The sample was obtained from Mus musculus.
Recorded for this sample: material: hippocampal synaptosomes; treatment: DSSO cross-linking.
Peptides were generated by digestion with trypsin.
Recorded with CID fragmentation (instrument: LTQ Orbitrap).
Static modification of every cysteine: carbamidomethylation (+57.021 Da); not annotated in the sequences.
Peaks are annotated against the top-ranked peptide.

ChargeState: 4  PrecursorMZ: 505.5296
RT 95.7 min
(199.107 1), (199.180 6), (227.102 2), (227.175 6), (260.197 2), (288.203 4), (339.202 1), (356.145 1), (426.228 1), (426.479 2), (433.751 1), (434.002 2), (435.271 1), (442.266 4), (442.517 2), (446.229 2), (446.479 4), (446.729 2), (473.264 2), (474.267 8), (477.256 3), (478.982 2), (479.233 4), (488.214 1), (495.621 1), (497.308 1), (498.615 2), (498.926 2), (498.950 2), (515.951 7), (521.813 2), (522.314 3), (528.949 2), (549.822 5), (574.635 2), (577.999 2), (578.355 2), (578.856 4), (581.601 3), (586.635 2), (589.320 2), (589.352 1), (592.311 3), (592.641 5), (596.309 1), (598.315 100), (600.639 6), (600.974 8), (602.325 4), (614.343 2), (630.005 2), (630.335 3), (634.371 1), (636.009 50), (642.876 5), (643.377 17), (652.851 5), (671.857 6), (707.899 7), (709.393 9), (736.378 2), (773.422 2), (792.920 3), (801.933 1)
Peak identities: 288.203 is y2, 474.267 is y4, 602.325 is y5, 549.822 is y9++, 614.343 is y10++, 671.857 is y11++, 736.378 is y12++, 792.920 is y13++, 528.949 is y13+++, 574.635 is y14+++, 598.315 is y15+++, 636.009 is y16+++, 477.256 is y16++++, 227.175 is b2, 435.271 is b4, 339.202 is b6++, 596.309 is b10++, 652.851 is b11++, 709.393 is b12++, 473.264 is b12+++, 773.422 is b13++, 515.951 is b13+++, 801.933 is b14++, 199.180 is a2
Possible peptides:
* ILAHLEDENRILQGELR | 99%
Mass error: -0.8 ppm; Intensity explained: 66%; Bonds covered: 14 of 16; Species: Mus musculus